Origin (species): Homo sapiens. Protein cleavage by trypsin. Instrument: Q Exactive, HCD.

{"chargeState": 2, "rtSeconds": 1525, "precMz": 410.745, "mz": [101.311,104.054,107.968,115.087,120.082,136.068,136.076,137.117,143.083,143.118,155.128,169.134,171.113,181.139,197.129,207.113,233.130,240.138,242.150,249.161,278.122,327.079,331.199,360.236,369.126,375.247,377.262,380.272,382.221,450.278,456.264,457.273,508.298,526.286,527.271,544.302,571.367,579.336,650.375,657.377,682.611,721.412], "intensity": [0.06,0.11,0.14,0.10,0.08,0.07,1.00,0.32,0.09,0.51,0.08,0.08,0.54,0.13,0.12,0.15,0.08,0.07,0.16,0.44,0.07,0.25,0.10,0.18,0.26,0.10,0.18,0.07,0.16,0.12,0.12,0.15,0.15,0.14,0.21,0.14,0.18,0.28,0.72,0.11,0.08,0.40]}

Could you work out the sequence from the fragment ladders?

With a charge of 2+, the precursor at m/z 410.745 amounts to 819.475 Da as a neutral molecule.

y series, reading in from the C-terminus, initial value water plus a proton (19.018):
y1 181.139: +162.121 = R(+6.02)
y3 377.262: +196.123 = a gap consistent with P + V
y4 508.298: +131.036 = M
y5 579.336: +71.038 = A
y6 650.375: +71.039 = A
y7 721.412: +71.037 = A
Delta mass, final y ion to intact peptide (MH+): 99.07 = V

b series read N-terminus first; origin at a proton (1.007):
b2 171.113: +170.106 = a gap consistent with A + V, or G + L/I
b3 242.150: +71.037 = A

Combined: VAAAM<196.123>R[Label:13C(6)]. These steps give only the mass of each gap.

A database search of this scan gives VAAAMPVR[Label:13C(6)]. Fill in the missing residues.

PV accounts for the 196.123 gap (calc. 196.121).
The whole peptide comes to 819.473 Da, against 819.475 measured.

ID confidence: very strong, 99%
Identified fragments:
m/z 181.139: y(1)+
m/z 377.262: y(3)+
m/z 508.298: y(4)+
m/z 579.336: y(5)+
m/z 650.375: y(6)+
m/z 721.412: y(7)+
m/z 171.113: b(2)+
m/z 242.150: b(3)+
m/z 360.236: y(3)-NH3+
m/z 143.118: a(2)+
m/z 104.054: imm. M